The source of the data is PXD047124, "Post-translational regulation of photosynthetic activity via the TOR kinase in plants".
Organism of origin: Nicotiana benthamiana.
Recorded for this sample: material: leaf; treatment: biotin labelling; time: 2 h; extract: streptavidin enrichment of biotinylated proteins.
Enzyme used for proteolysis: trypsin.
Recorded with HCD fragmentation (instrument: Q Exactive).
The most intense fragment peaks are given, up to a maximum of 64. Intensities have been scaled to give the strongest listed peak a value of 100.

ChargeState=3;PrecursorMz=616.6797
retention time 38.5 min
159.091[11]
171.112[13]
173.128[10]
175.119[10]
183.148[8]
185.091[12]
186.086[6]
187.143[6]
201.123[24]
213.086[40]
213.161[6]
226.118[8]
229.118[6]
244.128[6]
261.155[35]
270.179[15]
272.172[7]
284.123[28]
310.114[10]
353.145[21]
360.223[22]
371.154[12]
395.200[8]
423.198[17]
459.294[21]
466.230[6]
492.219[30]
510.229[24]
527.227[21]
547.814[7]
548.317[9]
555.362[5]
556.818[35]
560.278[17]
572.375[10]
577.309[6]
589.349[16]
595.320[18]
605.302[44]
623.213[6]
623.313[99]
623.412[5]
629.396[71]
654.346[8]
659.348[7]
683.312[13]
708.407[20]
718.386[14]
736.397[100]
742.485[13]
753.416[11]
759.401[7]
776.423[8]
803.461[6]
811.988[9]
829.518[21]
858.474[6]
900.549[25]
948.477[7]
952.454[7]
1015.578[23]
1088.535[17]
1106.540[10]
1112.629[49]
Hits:
#1 HGDISLLPDASIGLVVNK | high
Mods: none
Theoretical neutral mass: 1847.0153 Da
Share of listed intensity explained: 79%
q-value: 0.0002
Peak annotations:
* 261.16 = y2
* 360.22 = y3
* 459.29 = y4
* 572.38 = y5
* 629.40 = y6
* 742.49 = y7
* 829.52 = y8
* 900.55 = y9
* 1015.58 = y10
* 1112.63 = y11
* 556.82 = y11++
* 310.11 = b3
* 423.20 = b4
* 510.23 = b5
* 623.31 = b6
* 736.40 = b7
* 948.48 = b9
* 1106.54 = b11
* 244.13 = y2-NH3
* 547.81 = y11-H2O++
* 492.22 = b5-H2O
* 605.30 = b6-H2O
* 718.39 = b7-H2O
* 1088.54 = b11-H2O
* 395.20 = a4
* 595.32 = a6
* 708.41 = a7
* 171.11 = internal-IG
* 173.13 = internal-IS-CO
* 185.09 = internal-PD-CO
* 201.12 = internal-IS
* 213.09 = internal-PD
* 213.16 = internal-LV
* 229.12 = internal-DI
* 270.18 = internal-GLV
* 284.12 = internal-PDA
* 371.15 = internal-PDAS
* 548.32 = y11-H2O++ M+1